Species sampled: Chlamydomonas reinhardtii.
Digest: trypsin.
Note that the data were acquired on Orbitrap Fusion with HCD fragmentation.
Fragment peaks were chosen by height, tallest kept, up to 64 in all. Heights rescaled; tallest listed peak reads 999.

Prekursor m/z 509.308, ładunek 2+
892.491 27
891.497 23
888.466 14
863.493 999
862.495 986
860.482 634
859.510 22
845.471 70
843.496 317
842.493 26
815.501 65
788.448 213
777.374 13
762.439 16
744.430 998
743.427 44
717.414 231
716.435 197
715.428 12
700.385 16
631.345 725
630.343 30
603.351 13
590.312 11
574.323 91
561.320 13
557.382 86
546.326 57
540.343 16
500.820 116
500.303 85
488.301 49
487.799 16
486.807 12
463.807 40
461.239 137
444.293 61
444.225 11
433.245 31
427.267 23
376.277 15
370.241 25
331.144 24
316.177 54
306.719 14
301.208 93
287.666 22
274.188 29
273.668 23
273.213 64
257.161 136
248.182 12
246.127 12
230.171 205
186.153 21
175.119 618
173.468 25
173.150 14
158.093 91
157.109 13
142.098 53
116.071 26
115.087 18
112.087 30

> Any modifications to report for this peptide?
Yes (a TMT 6/10/11-plex tag on the N-terminus and carbamidomethylation on C2).

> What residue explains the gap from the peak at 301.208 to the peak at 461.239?
The separation is 160.031, consistent with cysteine (C) with carbamidomethylation at residue mass 160.031.

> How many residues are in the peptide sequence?
The peptide has 7 residues.

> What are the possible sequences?
[+229.1629]-AC[+57.0215]LGLVR, almost certain, 99%

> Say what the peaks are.
112.087: imm R-NH3 | 157.109: y1-H2O | 158.093: y1-NH3 | 175.119: y1 | 230.171: intact tag | 257.161: y2-NH3 | 273.213: a1 | 274.188: y2 | 301.208: b1 | 331.144: internal-C[+57.0215]LG | 427.267: y4-NH3 | 433.245: a2 | 444.225: internal-C[+57.0215]LGL | 444.293: y4 | 461.239: b2 | 500.303: prec-H2O++ | 546.326: a3 | 557.382: y5 | 574.323: b3 | 603.351: a4 | 631.345: b4 | 700.385: y6-NH3 | 716.435: a5 | 717.414: y6 | 744.430: b5 | 815.501: a6 | 843.496: b6

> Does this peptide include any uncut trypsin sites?
There are none.

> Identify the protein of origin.
Chitinase (CHLRE_10g458350v5, A0A2K3DBP7), residues 3214 to 3220.